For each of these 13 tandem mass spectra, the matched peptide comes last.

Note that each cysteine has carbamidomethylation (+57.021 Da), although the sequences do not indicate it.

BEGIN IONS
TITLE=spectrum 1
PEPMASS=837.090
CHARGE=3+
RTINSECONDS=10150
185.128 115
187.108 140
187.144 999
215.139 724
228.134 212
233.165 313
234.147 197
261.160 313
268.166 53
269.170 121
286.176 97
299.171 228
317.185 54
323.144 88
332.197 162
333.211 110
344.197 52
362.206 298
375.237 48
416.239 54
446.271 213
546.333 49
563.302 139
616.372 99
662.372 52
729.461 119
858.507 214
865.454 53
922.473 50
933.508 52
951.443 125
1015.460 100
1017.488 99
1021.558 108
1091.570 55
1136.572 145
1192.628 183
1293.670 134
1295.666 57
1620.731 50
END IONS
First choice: [Acetyl]-KAAPGSQRYSQTGNYELAVALSR (probable)
Modifications: acetylation on the N-terminus
Protein's organism: Homo sapiens
Precursor neutral mass: 2508.248 Da
Ions assigned:
375.237: y3
446.271: y4
616.372: y6
729.461: y7
858.507: y8
1021.558: y9
1192.628: y11
1293.670: y12

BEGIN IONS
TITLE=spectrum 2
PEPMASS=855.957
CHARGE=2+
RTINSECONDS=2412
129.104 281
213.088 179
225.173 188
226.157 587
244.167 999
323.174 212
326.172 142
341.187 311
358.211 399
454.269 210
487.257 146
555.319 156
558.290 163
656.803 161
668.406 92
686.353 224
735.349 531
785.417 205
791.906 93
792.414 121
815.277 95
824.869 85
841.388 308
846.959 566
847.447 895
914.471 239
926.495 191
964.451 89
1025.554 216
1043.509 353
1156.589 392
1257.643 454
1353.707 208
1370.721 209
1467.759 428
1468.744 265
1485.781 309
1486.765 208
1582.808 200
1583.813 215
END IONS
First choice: KPDLTLEEVQAENPK (confident)
Modifications: none
Protein's organism: Homo sapiens
Precursor neutral mass: 1709.899 Da
Ions assigned:
244.167: y2
358.211: y3
487.257: y4
558.290: y5
686.353: y6
785.417: y7
914.471: y8
1043.509: y9
1156.589: y10
1257.643: y11
1370.721: y12
1485.781: y13
1582.808: y14
791.906: y14^2
226.157: b2
341.187: b3
454.269: b4
555.319: b5
668.406: b6
926.495: b8
1025.554: b9
1353.707: b12
1467.759: b13
129.104: y1-H2O
1468.744: y13-NH3
323.174: b3-H2O
846.959: precursor-H2O^2
847.447: precursor-NH3^2
213.088: internal PD
326.172: internal PDL
792.414: y14^2 M+1
1583.813: y14 M+1

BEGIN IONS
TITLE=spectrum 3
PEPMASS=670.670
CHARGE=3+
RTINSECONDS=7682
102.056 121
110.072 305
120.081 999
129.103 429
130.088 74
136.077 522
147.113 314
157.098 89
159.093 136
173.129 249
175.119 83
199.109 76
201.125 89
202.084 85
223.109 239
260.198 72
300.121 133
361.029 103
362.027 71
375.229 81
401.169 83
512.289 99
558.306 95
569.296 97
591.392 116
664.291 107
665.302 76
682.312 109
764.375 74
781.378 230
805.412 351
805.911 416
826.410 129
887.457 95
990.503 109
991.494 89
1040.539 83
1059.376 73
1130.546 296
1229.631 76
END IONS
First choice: PSDTPPSVVNEDFLHDLK (confident)
Modifications: none
Protein's organism: Homo sapiens
Precursor neutral mass: 2008.988 Da
Ions assigned:
147.113: y1
260.198: y2
375.229: y3
512.289: y4
887.457: y7
1130.546: y9
1229.631: y10
805.412: y14^2
300.121: b3
401.169: b4
682.312: b7
781.378: b8
129.103: y1-H2O
130.088: y1-NH3
664.291: b7-H2O
157.098: a2
199.109: internal TP
102.056: imm E
110.072: imm H
120.081: imm F
805.911: y14^2 M+1

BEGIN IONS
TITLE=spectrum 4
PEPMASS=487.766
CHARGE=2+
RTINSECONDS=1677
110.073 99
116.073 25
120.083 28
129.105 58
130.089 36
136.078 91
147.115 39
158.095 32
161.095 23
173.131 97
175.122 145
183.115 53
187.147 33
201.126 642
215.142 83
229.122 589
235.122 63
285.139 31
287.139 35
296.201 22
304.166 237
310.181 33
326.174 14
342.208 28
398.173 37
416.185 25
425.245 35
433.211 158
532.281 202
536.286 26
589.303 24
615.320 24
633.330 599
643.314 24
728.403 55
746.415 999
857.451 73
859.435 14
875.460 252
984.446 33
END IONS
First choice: VELTVEER (confident)
Modifications: none
Protein's organism: Homo sapiens
Precursor neutral mass: 973.517 Da
Ions assigned:
175.122: y1
304.166: y2
433.211: y3
532.281: y4
633.330: y5
746.415: y6
875.460: y7
229.122: b2
342.208: b3
158.095: y1-NH3
287.139: y2-NH3
416.185: y3-NH3
615.320: y5-H2O
728.403: y6-H2O
857.451: y7-H2O
425.245: b4-H2O
201.126: a2
187.147: internal LT-CO
215.142: internal LT

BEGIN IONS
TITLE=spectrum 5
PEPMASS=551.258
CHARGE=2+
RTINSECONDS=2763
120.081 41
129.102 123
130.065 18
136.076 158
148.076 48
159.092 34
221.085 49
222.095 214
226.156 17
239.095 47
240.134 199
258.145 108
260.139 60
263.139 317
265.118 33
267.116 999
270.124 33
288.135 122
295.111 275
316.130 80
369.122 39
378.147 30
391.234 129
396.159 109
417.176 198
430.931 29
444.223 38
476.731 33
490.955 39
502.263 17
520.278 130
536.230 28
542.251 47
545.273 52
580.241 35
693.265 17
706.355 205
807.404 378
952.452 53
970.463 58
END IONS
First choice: MYTWEKPF (confident)
Modifications: none
Protein's organism: Homo sapiens
Precursor neutral mass: 1100.501 Da
Ions assigned:
263.139: y2
391.234: y3
520.278: y4
706.355: y5
807.404: y6
970.463: y7
295.111: b2
396.159: b3
148.076: y1-H2O
502.263: y4-H2O
952.452: y7-H2O
476.731: y7-H2O^2
378.147: b3-H2O
693.265: b5-H2O
267.116: a2
542.251: precursor-H2O^2
226.156: internal KP
240.134: internal EK-H2O
258.145: internal EK
260.139: internal TW-CO
265.118: internal YT
270.124: internal TW-H2O
288.135: internal TW
316.130: internal WE
417.176: internal TWE
444.223: internal WEK
545.273: internal TWEK
580.241: internal YTWE
120.081: imm F
136.076: imm Y
159.092: imm W

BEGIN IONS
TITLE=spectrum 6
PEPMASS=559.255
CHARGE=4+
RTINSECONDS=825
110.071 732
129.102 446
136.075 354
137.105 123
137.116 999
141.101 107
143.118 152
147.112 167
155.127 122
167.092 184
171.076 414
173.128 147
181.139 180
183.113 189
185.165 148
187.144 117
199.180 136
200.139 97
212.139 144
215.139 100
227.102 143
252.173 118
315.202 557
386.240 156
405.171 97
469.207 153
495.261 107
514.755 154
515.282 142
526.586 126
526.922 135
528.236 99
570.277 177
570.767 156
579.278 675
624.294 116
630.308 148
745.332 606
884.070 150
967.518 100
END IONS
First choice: [Acetyl]-M[Oxidation]KLPEHPEGGEPEDDEAPAK (probable)
Modifications: acetylation on the N-terminus and oxidation on M1
Protein's organism: Homo sapiens
Precursor neutral mass: 2232.991 Da
Ions assigned:
147.112: y1
315.202: y3
386.240: y4
515.282: y5
630.308: y6
745.332: y7
129.102: y1-H2O
200.139: y2-H2O
110.071: imm H

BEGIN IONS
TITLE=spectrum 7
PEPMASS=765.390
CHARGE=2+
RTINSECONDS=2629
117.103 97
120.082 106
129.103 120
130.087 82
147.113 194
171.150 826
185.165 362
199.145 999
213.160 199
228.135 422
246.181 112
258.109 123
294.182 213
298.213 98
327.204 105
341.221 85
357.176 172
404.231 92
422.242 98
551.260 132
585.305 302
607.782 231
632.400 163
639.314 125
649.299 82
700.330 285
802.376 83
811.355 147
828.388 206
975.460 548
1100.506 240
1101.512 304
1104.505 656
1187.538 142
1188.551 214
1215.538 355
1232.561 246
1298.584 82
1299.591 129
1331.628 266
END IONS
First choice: VVVQEFQDYQFK (confident)
Modifications: none
Protein's organism: Homo sapiens
Precursor neutral mass: 1528.765 Da
Ions assigned:
147.113: y1
294.182: y2
422.242: y3
585.305: y4
700.330: y5
828.388: y6
975.460: y7
1104.505: y8
1232.561: y9
1331.628: y10
199.145: b2
298.213: b3
129.103: y1-H2O
130.087: y1-NH3
404.231: y3-H2O
1215.538: y9-NH3
607.782: y9-H2O^2
171.150: a2
228.135: internal VQ
258.109: internal QE
327.204: internal VVQ
357.176: internal VQE
120.082: imm F

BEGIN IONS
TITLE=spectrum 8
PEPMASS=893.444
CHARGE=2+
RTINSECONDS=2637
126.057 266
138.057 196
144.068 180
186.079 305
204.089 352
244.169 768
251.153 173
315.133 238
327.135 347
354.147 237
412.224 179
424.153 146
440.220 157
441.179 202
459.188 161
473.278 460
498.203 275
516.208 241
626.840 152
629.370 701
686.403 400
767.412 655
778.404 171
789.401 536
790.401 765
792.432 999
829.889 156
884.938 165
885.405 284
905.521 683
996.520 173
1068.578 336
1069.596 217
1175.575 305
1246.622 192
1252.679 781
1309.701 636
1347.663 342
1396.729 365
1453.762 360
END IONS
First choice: SGSTGSGPSYLYGVTQPK (confident)
Modifications: none
Protein's organism: Homo sapiens
Precursor neutral mass: 1784.873 Da
Ions assigned:
244.169: y2
473.278: y4
629.370: y6
792.432: y7
905.521: y8
1068.578: y9
1252.679: y11
626.840: y11^2
1309.701: y12
1396.729: y13
1453.762: y14
315.133: b4-H2O
459.188: b6-H2O
516.208: b7-H2O
884.938: precursor-NH3^2
440.220: internal YLY

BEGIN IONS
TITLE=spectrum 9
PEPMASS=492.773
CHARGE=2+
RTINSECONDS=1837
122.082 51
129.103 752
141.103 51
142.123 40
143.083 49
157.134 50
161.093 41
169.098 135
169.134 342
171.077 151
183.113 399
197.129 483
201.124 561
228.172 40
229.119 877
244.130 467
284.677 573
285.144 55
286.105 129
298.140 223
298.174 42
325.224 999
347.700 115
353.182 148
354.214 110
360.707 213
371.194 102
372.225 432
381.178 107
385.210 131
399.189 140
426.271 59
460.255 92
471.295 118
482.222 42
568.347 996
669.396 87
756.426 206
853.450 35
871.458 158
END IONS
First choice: IDSTPVKPAG (confident)
Modifications: none
Precursor neutral mass: 983.531 Da
Ions assigned:
244.130: y3
372.225: y4
471.295: y5
568.347: y6
284.677: y6^2
669.396: y7
756.426: y8
871.458: y9
229.119: b2
354.214: y4-H2O
853.450: y9-H2O
298.140: b3-H2O
399.189: b4-H2O
201.124: a2
141.103: internal PA-CO
169.098: internal PA
169.134: internal PV-CO
197.129: internal PV
228.172: internal VK
325.224: internal PVK
385.210: internal STPV
426.271: internal TPVK

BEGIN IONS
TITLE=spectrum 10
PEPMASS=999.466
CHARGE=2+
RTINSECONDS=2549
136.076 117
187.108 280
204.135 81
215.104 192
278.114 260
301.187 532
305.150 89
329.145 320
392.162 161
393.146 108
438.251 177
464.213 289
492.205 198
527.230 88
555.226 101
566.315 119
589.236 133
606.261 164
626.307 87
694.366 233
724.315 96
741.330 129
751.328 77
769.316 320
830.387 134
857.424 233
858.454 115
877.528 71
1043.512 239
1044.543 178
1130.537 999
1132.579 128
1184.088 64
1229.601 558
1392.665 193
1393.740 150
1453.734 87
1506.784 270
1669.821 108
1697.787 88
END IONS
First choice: DVGGYNYVSWYQQHPGK (confident)
Modifications: none
Precursor neutral mass: 1996.917 Da
Ions assigned:
204.135: y2
301.187: y3
438.251: y4
566.315: y5
694.366: y6
857.424: y7
1043.512: y8
1130.537: y9
1229.601: y10
1392.665: y11
215.104: b2
329.145: b4
492.205: b5
606.261: b6
769.316: b7
589.236: b6-NH3
187.108: a2
464.213: a5
278.114: internal YN
136.076: imm Y

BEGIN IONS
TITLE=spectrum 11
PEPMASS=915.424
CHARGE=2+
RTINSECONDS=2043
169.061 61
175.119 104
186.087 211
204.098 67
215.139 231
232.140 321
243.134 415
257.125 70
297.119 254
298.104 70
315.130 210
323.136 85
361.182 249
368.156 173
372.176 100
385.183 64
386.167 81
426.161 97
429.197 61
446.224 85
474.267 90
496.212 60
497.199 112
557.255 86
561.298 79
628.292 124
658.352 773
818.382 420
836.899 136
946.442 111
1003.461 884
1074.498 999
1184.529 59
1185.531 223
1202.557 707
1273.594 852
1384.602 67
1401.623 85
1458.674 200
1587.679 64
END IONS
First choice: LEEGQAQAGQCPSLEGR (confident)
Modifications: only the fixed ones
Protein's organism: Homo sapiens
Precursor neutral mass: 1828.833 Da
Ions assigned:
175.119: y1
232.140: y2
361.182: y3
474.267: y4
561.298: y5
658.352: y6
818.382: y7
946.442: y8
1003.461: y9
1074.498: y10
1202.557: y11
1273.594: y12
1458.674: y14
243.134: b2
372.176: b3
429.197: b4
557.255: b5
628.292: b6
1185.531: y11-NH3
215.139: a2
186.087: internal GQ
257.125: internal GQA
297.119: internal EGQ-H2O
315.130: internal EGQ
385.183: internal GQAQ
386.167: internal EGQA

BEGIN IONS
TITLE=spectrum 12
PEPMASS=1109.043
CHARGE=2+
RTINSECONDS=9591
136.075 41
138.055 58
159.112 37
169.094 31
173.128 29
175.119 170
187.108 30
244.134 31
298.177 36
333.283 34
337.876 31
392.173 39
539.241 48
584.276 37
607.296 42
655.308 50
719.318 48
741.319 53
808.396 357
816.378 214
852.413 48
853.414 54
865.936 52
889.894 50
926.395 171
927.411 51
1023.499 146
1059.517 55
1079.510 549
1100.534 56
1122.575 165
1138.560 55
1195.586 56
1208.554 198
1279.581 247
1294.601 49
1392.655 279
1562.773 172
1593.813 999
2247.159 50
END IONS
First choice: VPTDGNAGLLAEPQIAMFCGR (confident)
Modifications: only the fixed ones
Protein's organism: Homo sapiens
Precursor neutral mass: 2216.071 Da
Ions assigned:
175.119: y1
392.173: y3
539.241: y4
741.319: y6
1079.510: y9
1208.554: y10
1279.581: y11
1392.655: y12
1562.773: y14
1059.517: y20^2
298.177: b3
584.276: b6
655.308: b7
1138.560: b12
865.936: y16-NH3^2
808.396: b9-NH3
1100.534: precursor-NH3^2

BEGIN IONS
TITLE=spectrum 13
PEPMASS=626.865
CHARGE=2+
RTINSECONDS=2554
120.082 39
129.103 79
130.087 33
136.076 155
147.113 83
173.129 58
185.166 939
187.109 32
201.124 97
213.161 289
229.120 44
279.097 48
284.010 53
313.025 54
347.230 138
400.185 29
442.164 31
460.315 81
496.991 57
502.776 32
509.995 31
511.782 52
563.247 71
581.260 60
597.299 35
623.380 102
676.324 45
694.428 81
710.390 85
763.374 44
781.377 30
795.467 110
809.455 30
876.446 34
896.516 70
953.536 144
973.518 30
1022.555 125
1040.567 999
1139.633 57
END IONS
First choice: LVSGTTAYISLK (confident)
Modifications: none
Protein's organism: Homo sapiens
Precursor neutral mass: 1251.715 Da
Ions assigned:
147.113: y1
347.230: y3
460.315: y4
623.380: y5
795.467: y7
896.516: y8
953.536: y9
1040.567: y10
1139.633: y11
213.161: b2
129.103: y1-H2O
130.087: y1-NH3
1022.555: y10-H2O
511.782: y10-H2O^2
185.166: a2
173.129: internal IS-CO
187.109: internal VS
201.124: internal IS
136.076: imm Y

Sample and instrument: This sample is of Homo sapiens origin. Fragmentation was carried out by HCD.